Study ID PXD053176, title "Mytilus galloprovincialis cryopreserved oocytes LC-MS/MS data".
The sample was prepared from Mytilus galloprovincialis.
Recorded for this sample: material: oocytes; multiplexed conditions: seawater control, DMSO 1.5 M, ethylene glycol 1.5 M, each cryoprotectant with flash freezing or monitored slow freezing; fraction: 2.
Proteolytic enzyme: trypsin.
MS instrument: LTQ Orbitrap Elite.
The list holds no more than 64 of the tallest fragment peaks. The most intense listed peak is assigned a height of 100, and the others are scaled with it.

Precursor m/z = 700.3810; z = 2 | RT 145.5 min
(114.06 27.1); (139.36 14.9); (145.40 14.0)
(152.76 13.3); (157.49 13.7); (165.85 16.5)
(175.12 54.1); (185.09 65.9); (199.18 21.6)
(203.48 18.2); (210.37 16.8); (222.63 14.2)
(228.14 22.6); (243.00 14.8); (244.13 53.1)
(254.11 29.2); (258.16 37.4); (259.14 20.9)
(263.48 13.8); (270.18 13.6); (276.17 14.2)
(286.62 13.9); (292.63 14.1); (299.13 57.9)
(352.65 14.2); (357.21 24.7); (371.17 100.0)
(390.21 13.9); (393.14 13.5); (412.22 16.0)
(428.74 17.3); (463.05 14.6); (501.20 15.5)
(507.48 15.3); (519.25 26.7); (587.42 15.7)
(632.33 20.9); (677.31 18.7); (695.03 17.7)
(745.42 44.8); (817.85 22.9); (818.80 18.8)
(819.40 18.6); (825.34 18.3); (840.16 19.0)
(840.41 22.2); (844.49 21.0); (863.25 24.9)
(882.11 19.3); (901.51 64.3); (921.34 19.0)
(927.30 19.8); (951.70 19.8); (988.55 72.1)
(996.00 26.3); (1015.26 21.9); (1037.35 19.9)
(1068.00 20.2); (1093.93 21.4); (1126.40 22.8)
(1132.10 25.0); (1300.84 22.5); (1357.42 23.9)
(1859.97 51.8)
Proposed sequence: [Acetyl]-AANLSGVLIENTR
Match confidence: 0.99
Chemical formula: C59H102N18O21
Calculated monoisotopic mass: 1398.7467 Da
Explained intensity: 40%
Cleavages seen: 12 of 12
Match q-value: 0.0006
Order not fixed by the main ion series: none
Peak assignments: 175.12 y1, 276.17 y2, 390.21 y3, 519.25 y4, 632.33 y5, 745.42 y6, 844.49 y7, 901.51 y8, 988.55 y9, 114.06 b1, 185.09 b2, 299.13 b3, 412.22 b4, 258.16 y2-H2O, 259.14 y2-NH3, 244.13 internal-SGV, 270.18 internal-GVL, 357.21 internal-LSGV